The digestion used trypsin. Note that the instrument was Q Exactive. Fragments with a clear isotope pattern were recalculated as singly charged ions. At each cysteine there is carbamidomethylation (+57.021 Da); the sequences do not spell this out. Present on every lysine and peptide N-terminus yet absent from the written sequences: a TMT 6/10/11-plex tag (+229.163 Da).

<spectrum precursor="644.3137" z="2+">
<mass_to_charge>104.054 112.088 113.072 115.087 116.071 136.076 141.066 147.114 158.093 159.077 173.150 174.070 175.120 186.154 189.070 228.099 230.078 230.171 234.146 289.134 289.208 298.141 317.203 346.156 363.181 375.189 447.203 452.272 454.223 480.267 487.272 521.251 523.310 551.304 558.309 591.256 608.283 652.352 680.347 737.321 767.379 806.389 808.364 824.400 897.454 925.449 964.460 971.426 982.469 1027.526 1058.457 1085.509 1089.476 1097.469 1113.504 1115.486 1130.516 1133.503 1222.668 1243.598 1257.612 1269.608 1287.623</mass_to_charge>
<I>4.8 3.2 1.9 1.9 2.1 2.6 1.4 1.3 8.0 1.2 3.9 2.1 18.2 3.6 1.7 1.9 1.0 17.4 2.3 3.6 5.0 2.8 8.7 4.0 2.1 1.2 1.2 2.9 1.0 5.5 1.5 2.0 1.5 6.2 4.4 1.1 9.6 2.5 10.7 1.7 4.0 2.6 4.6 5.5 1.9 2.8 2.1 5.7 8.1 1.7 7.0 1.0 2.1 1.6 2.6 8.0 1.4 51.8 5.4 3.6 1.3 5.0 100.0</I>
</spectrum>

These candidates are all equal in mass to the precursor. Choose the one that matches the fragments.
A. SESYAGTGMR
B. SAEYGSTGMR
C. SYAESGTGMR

C = SYAESGTGMR.

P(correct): 0.99
Ions assigned: [(1287.62, "parent"), (175.12, "y1"), (230.17, "intact tag"), (680.35, "b4"), (608.28, "y6"), (317.20, "b1"), (982.47, "b8"), (158.09, "y1-NH3"), (551.30, "b3"), (971.43, "y9"), (480.27, "b2"), (824.40, "b6"), (289.21, "a1"), (104.05, "imm M"), (808.36, "y8"), (767.38, "b5"), (346.16, "y3-NH3"), (289.13, "y2-NH3"), (112.09, "imm R-NH3"), (452.27, "a2"), (925.45, "b7"), (806.39, "b6-H2O"), (136.08, "imm Y"), (1113.50, "b9"), (652.35, "a4"), (363.18, "y3"), (964.46, "b8-H2O"), (521.25, "y5"), (897.45, "a7"), (737.32, "y7"), (523.31, "a3"), (447.20, "y4-NH3"), (591.26, "y6-NH3"), (1085.51, "a9")]